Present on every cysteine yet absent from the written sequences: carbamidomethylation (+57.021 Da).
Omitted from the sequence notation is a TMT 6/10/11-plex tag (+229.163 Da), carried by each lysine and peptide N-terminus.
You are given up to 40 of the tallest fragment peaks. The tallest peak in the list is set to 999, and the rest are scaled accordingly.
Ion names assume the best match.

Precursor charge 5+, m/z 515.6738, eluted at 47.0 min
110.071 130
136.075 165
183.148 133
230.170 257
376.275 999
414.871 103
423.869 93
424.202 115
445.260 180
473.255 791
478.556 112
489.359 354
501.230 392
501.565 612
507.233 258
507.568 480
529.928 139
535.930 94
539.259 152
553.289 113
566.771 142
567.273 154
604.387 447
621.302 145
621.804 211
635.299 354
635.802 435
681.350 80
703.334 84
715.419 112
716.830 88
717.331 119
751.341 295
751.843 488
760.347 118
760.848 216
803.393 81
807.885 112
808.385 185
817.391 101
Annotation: 376.28 = y1 +K; 489.36 = y2 +L; 604.39 = y3 +D; 553.29 = b3 +HGE; 681.35 = b4 +Q; 566.77 = b8^2+; 635.30 = b9^2+ +H; 423.87 = b9^3+; 716.83 = b10^2+ +Y; 760.35 = b11^2+ +S; 507.23 = b11^3+; 715.42 = y4-NH3; 751.34 = b11-H2O^2+; 807.89 = b12-H2O^2+; 110.07 = Imm-H; 136.08 = Imm-Y; 230.17 = tag ion; 424.20 = b9^3+ 13C; 567.27 = b8^2+ 13C; 635.80 = b9^2+ 13C; 717.33 = b10^2+ 13C; 751.84 = b11-H2O^2+ 13C; 760.85 = b11^2+ 13C; 808.39 = b12-H2O^2+ 13C
Possible sequences:
1) HGEQHEGQHYSIPLQDLK, 99%
Mods: only the fixed ones | Molecular formula: C108[13C]8H178N30[15N]2O34 | Cleavages seen: 9 of 17 | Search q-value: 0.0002 | Protein: Small ribosomal subunit protein mS29 (Dap3, Q9ER88) | Location: 52-69

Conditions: Organisms in this study: Homo sapiens and Mus musculus. Conditions of this sample: method: TMT isobaric labelling, high pH reversed-phase fractionation, nanoLC-MS/MS DDA; fraction: fraction 10. The peptides come from proteins digested with trypsin. Spectra were acquired by HCD fragmentation.